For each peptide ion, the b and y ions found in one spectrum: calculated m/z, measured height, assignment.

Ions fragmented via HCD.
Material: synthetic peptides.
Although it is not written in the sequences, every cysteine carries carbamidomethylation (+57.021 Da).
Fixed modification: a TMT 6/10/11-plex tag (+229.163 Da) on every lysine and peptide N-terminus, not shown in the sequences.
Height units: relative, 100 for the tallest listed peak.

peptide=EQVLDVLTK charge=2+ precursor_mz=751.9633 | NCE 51
359.213 96 b1
376.276 14 y1
477.323 12 y2
487.271 100 b2
586.340 26 b3
590.407 5 y3
689.476 3 y4
699.424 12 b4
804.503 1 y5
814.451 47 b5
913.519 2 b6

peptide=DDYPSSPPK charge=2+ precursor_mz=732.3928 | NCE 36
345.197 23 b1
376.276 33 y1
460.224 100 b2
473.328 19 y2
570.381 69 y3
623.287 44 b3
657.413 17 y4
807.372 10 b5
841.498 49 y6
894.404 29 b6
1004.561 25 y7
1119.588 5 y8

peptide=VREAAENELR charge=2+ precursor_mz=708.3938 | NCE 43
175.119 100 y1
288.203 95 y2
329.239 13 b1
417.246 4 y3
443.253 14 b6^2
485.340 8 b2
500.275 24 b7^2
531.289 21 y4
564.796 34 b8^2
614.382 4 b3
621.338 10 b9^2
685.419 4 b4
731.368 6 y6
802.405 15 y7
885.499 14 b6
931.448 10 y8
999.542 9 b7
1128.585 15 b8
1241.669 10 b9

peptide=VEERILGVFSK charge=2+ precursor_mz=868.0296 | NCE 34
329.239 16 b1
376.276 42 y1
458.281 18 b2
463.308 27 y2
563.345 2 b8^2
574.871 53 y8^2
587.324 11 b3
610.376 27 y3
636.879 4 b9^2
639.393 100 y9^2
680.395 4 b10^2
703.914 7 y10^2
709.445 4 y4
743.425 20 b4
766.466 27 y5
856.509 7 b5
879.550 18 y6
969.593 7 b6
992.634 16 y7
1026.615 4 b7
1125.683 7 b8
1148.735 4 y8
1272.751 2 b9
1277.778 4 y9
1359.783 4 b10
1406.820 4 y10

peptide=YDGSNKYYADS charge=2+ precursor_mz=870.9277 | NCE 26
393.234 4 b1
508.260 18 b2
562.311 5 b6^2
565.282 1 b3
643.843 11 b7^2
652.314 1 b4
725.374 19 b8^2
760.893 18 b9^2
766.357 2 b5
818.406 100 b10^2
975.498 1 y6
1089.541 1 y7
1123.615 1 b6
1233.595 18 y9
1348.622 5 y10

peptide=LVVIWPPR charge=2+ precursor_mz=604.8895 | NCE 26
175.119 17 y1
272.172 100 y2
343.254 99 b1
369.224 29 y3
442.323 32 b2
541.391 22 b3
555.304 15 y4
654.475 45 b4
668.388 17 y5
767.456 33 y6
840.555 71 b5
866.525 52 y7
937.607 5 b6

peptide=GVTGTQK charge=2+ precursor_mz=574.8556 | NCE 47
287.192 100 b1
376.276 88 y1
386.260 69 b2
487.308 55 b3
504.334 35 y2
544.329 37 b4
645.377 23 b5
662.403 39 y4
763.451 31 y5
773.435 27 b6

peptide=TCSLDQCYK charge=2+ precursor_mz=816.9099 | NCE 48
331.218 100 b1
376.276 77 y1
491.249 82 b2
539.339 36 y2
578.281 74 b3
691.365 24 b4
699.370 23 y3
806.392 86 b5
827.428 9 y4
934.450 11 b6
942.455 3 y5